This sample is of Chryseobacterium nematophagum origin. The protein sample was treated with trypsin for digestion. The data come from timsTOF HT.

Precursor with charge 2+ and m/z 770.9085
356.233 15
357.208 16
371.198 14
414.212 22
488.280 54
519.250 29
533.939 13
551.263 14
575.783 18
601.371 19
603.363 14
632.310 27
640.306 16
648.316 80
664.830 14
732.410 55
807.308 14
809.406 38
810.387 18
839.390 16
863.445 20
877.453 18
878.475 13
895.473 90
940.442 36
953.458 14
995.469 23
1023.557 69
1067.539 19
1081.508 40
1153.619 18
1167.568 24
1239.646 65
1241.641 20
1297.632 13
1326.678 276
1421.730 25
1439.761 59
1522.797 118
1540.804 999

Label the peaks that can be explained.
y3-H2O	356.233
y3-NH3	357.208
b4-H2O	371.198
y4	488.280
b10-NH3++	575.783
y5	601.371
b11++	648.316
y6	732.410
b7	809.406
y7	895.473
b8	940.442
y8	1023.557
b10	1167.568
y10	1239.646
y11	1326.678
y12-H2O	1421.730
y12	1439.761
p	1540.804

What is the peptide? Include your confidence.
- TLSSEKYMINQVK (99%)

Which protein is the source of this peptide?
M13 family peptidase (D1632_14295, A0A3M7L7M8), residues 629 to 641 (other genes whose proteins hold it: 1).

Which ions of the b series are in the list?
b7, b8, b10 and b11.

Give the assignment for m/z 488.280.
Identity of m/z 488.280: y4 - the last 4 residues (NQVK), charge 1+.